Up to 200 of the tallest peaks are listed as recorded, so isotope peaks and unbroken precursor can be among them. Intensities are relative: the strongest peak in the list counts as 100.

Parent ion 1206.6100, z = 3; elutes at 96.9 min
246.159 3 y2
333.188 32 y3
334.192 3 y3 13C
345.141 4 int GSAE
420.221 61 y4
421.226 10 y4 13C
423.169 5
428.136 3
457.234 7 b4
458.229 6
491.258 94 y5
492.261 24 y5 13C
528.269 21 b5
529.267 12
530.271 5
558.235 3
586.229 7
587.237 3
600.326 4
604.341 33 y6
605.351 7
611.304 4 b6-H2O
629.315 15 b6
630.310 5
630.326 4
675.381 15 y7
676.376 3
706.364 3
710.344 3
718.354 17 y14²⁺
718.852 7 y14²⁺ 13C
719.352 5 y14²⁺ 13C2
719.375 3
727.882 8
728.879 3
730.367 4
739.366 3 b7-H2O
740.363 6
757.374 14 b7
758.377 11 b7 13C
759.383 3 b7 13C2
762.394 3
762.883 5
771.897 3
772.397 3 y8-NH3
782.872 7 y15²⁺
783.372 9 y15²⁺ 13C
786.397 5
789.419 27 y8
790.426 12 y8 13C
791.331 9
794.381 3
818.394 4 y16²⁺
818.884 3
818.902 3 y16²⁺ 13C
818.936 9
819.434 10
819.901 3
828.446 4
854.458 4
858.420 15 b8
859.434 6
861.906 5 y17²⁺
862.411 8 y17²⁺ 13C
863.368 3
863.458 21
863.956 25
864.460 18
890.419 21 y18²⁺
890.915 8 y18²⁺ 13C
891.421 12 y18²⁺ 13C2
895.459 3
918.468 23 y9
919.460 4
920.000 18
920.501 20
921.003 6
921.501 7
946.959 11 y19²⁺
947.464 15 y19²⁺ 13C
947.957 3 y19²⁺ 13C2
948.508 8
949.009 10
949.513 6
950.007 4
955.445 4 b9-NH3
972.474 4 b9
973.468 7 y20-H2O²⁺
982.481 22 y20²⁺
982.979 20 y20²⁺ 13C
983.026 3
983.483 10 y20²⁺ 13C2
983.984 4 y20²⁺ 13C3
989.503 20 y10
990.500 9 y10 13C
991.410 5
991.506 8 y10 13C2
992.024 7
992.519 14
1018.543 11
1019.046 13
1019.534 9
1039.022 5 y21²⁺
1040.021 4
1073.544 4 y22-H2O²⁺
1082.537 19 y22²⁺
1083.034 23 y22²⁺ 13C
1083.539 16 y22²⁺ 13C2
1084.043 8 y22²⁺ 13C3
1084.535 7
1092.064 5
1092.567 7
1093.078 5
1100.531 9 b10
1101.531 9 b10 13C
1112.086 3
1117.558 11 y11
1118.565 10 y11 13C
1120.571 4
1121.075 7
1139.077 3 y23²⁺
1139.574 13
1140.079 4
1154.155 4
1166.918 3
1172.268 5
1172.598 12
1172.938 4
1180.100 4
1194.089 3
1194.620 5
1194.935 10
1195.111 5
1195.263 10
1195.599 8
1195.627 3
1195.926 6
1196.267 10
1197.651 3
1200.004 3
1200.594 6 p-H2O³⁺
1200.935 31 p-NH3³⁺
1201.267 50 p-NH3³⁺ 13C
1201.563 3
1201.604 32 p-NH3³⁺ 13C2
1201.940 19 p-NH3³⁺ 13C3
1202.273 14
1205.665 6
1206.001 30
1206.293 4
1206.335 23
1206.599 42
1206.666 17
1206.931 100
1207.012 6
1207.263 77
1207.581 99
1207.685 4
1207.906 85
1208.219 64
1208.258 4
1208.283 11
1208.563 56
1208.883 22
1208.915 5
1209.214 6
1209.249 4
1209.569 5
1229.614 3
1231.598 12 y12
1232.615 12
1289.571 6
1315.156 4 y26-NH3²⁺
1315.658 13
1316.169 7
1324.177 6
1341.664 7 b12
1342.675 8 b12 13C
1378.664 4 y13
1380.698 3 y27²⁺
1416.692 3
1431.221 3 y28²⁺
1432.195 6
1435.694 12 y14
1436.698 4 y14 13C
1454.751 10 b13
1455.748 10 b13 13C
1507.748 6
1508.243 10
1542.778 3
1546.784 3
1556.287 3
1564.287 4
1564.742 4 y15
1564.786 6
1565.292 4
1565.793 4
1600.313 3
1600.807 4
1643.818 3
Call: VEDLATQTNQQLISIAIGSAEGFNQAENAIASSAR (confident, 99%)
Modifications: none
Molecular formula: C152H249N45O57
Intensity explained: 43%
Backbone bonds with an ion: 29 of 34
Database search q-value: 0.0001
Observed mass: 3616.808 Da
Residues the ladder does not order: V1-L4, Q11-L12, A34-R35

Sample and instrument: The sample analysed here came from Adineta vaga. Recorded for this sample: material: whole animal soluble protein extract. The digestion used trypsin. What were the spectra measured on? timsTOF Pro.